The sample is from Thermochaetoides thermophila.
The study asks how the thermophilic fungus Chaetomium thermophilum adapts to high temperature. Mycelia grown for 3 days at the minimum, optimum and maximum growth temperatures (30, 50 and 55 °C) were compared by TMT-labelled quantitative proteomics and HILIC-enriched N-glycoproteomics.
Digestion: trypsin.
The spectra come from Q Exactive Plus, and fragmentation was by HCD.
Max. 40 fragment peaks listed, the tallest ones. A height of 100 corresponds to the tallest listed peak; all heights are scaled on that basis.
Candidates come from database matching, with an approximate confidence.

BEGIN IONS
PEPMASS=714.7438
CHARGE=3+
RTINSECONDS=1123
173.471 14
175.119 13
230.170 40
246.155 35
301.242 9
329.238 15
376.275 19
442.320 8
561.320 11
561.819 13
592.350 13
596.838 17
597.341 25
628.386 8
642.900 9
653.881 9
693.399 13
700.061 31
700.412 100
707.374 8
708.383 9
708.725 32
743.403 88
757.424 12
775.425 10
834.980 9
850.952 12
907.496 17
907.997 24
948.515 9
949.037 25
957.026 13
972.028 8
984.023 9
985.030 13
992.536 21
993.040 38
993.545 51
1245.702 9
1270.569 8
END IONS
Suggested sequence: (tmt)-VLGEEAVK(tmt)DPTAVEAR
Reliability: 0.99
Other possibilities: none close
Modified residues: a TMT 6/10/11-plex tag on the N-terminus and a TMT 6/10/11-plex tag on K8
Molecular formula: C88[13C]8H162N22[15N]2O30
Error: -0.1 ppm
Explained intensity: 53%
Bonds covered: 9 of 15
From protein: Putative U4/U6 small nuclear ribonucleoprotein (CTHT_0002950, G0RZH2)
Residues: 273-288
Residues whose order the peaks leave open: G3-E4, A6-K8, P10-A12, V13-E14
Marked peaks: y(1) 175.119 | whole tag 230.170 | y(2) 246.155 | a(1) 301.242 | b(1) 329.238 | b(2) 442.320 | b(4) 628.386 | b(8)²⁺ 642.900 | y(11)²⁺ 693.399 | b(9)²⁺ 700.412 | y(7) 743.403 | b(5) 757.424 | b(12)²⁺ 834.980 | y(14)²⁺ 850.952 | y(15)²⁺ 907.496 | y(15)²⁺+i 907.997 | b(14)²⁺ 949.037